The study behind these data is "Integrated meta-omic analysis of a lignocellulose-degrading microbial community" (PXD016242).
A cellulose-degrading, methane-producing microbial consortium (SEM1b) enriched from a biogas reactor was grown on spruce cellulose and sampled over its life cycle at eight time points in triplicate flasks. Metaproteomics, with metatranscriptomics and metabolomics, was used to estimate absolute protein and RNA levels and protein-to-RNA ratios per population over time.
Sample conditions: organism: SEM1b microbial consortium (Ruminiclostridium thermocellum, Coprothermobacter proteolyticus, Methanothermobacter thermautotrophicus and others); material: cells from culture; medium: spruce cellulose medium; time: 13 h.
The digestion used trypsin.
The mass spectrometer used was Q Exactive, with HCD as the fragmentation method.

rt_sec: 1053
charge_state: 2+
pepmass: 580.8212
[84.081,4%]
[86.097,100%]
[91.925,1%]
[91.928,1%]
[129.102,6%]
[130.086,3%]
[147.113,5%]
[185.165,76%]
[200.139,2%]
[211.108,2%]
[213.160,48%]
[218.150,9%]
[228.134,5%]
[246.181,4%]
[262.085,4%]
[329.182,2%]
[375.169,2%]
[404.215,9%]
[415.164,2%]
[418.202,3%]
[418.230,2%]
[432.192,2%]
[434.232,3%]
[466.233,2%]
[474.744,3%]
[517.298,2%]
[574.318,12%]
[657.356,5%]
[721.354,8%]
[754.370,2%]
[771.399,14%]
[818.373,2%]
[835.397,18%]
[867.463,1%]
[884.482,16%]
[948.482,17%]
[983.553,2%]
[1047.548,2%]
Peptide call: IVLNM[Oxidation]GVGDVK
Certainty: 0.99
Modified residues: oxidation on M5 | Formula: C50H89N13O16S | Precursor error: +0.6 ppm | Backbone bonds with an ion: 9 of 10 | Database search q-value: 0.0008 | Source protein: Large ribosomal subunit protein uL5 (rplE, A3DJI4) | Order not shown by the fragments: G8-D9
Fragment matches: y1 +K at 147.113 | y2 +V at 246.181 | y4 +GD at 418.230 | y5 +V at 517.298 | y6 +G at 574.318 | y7 +M[Oxidation] at 721.354 | y8 +N at 835.397 | y8++ at 418.202 | y9 +L at 948.482 | y9++ at 474.744 | y10 +V at 1047.548 | b2 +IV at 213.160 | y1-H2O at 129.102 | y1-NH3 at 130.086 | y7-CH4SO at 657.356 | y8-CH4SO at 771.399 | y8-NH3 at 818.373 | y9-CH4SO at 884.482 | y9-NH3++ at 466.233 | y10-CH4SO at 983.553 | a2 at 185.165 | int. LN-CO at 200.139 | int. LN at 228.134 | int. NM[Oxidation] at 262.085 | int. LNM[Oxidation] at 375.169 | int. LNM[Oxidation]G at 432.192 | imm. K-NH3 at 84.081 | imm. L/I at 86.097